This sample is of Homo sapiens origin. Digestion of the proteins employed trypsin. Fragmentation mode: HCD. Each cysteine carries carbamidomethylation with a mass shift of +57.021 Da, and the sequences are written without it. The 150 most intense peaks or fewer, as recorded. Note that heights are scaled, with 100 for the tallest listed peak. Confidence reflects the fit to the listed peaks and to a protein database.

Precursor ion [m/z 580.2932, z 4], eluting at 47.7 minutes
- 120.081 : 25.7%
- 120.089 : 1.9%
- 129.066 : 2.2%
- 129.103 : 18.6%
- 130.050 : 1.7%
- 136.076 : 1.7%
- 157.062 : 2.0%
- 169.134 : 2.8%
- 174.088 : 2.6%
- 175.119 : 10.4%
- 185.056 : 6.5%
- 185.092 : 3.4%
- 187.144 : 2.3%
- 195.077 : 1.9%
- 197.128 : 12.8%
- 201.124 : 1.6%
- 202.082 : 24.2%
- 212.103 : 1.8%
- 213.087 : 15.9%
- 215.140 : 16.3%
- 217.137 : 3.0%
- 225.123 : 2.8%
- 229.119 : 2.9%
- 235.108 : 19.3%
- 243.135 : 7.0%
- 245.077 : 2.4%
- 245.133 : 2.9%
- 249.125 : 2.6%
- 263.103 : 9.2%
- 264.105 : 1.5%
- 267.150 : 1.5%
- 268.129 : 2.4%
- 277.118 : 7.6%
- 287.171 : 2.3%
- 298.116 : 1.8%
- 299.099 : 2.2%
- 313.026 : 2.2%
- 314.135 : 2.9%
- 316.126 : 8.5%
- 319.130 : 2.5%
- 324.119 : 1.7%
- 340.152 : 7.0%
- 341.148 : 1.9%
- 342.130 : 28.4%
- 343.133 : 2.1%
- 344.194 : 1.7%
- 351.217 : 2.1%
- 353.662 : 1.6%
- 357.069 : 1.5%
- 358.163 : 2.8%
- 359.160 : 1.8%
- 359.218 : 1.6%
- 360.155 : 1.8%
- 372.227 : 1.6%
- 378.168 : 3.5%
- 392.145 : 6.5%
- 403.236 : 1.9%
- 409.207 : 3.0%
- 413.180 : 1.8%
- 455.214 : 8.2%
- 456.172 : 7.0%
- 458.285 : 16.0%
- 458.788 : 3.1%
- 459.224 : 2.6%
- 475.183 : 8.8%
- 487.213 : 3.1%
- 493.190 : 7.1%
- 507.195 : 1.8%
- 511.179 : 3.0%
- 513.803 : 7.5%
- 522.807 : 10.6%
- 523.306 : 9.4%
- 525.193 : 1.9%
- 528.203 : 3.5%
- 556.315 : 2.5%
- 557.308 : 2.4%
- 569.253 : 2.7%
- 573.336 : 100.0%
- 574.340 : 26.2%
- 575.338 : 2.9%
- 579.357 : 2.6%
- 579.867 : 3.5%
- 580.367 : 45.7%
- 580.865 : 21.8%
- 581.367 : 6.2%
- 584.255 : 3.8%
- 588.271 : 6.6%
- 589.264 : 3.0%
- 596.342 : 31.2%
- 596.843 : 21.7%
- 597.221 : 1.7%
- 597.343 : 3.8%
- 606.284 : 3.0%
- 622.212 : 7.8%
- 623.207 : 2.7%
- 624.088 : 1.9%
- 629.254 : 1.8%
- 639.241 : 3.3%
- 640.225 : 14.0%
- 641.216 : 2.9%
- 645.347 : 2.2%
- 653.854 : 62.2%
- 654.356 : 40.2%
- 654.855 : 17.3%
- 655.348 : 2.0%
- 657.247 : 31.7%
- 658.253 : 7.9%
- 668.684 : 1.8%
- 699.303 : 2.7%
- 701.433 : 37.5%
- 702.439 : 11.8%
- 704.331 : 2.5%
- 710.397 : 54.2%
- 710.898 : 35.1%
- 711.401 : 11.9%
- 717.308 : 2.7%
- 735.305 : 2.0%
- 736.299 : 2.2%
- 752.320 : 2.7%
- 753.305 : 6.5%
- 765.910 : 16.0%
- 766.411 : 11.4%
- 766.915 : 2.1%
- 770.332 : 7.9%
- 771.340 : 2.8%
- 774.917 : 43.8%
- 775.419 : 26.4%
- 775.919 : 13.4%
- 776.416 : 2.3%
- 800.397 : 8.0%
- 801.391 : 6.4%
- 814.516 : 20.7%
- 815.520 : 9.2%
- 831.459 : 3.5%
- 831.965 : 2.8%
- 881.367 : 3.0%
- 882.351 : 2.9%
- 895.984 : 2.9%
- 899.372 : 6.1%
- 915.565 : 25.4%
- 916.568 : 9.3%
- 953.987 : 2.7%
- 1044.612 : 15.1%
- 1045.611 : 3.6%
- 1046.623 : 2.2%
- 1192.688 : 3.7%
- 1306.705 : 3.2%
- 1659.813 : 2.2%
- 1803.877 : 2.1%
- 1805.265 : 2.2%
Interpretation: NSNPDEIEIDFETLKPSTLR - confident
Molecular formula: C100H160N26O37
Calculated mass: 2317.1438 Da
Explained intensity: 82%
Species: Homo sapiens
Marked peaks: imm F at 120.081; a2+ at 174.088; y1+ at 175.119; b2-NH3+ at 185.056; internal PS at 185.092; internal TL-CO at 187.144; internal TL-H2O at 197.128; internal ID-CO at 201.124; b2+ at 202.082; internal NP at 212.103; internal PD at 213.087; internal TL at 215.140; internal EI-H2O at 225.123; internal ID at 229.119; internal DF-CO at 235.108; internal EI at 243.135; internal DE at 245.077; internal FE-CO at 249.125; internal DF at 263.103; internal DF iso1 at 264.105; internal FE at 277.118; y5++ at 287.171; b3-H2O+ at 298.116; b3-NH3+ at 299.099; b3+ at 316.126; internal PDE-H2O at 324.119; internal DEI-H2O at 340.152; internal PDE at 342.130; internal PDE iso1 at 343.133; y6++ at 351.217; internal DEI at 358.163; internal FET-H2O at 360.155; y3-NH3+ at 372.227; internal FET at 378.168; internal DFE at 392.145; b4+ at 413.180; internal PDEI at 455.214; internal NPDE at 456.172; y8++ at 458.285; y8++ iso1 at 458.788; internal DFET at 493.190; b5-NH3+ at 511.179; y9-H2O++ at 513.803; y9++ at 522.807; y9++ iso1 at 523.306; b5+ at 528.203; y5-NH3+ at 556.315; y5+ at 573.336; y5+ iso1 at 574.340; y5+ iso2 at 575.338; internal PDEIE at 584.255; y10++ at 596.342; y10++ iso1 at 596.843; y10++ iso2 at 597.343; a6+ at 629.254; b6-H2O+ at 639.241; b6-NH3+ at 640.225; y11-NH3++ at 645.347; y11++ at 653.854; y11++ iso1 at 654.356; y11++ iso2 at 654.855; b6+ at 657.247; b6+ iso1 at 658.253; y6+ at 701.433; y6+ iso1 at 702.439; y12++ at 710.397; y12++ iso1 at 710.898; y12++ iso2 at 711.401; b7-H2O+ at 752.320; b7-NH3+ at 753.305; y13-H2O++ at 765.910; y13-H2O++ iso1 at 766.411; y13-H2O++ iso2 at 766.915; b7+ at 770.332; b7+ iso1 at 771.340; y13++ at 774.917; y13++ iso1 at 775.419; y13++ iso2 at 775.919; y13++ iso3 at 776.416; y7+ at 814.516; y7+ iso1 at 815.520; y14++ at 831.459; y14++ iso1 at 831.965; b8-H2O+ at 881.367; b8-NH3+ at 882.351; y15++ at 895.984; b8+ at 899.372; y8+ at 915.565; y8+ iso1 at 916.568; y9+ at 1044.612; y9+ iso1 at 1045.611; y9+ iso2 at 1046.623; y11+ at 1306.705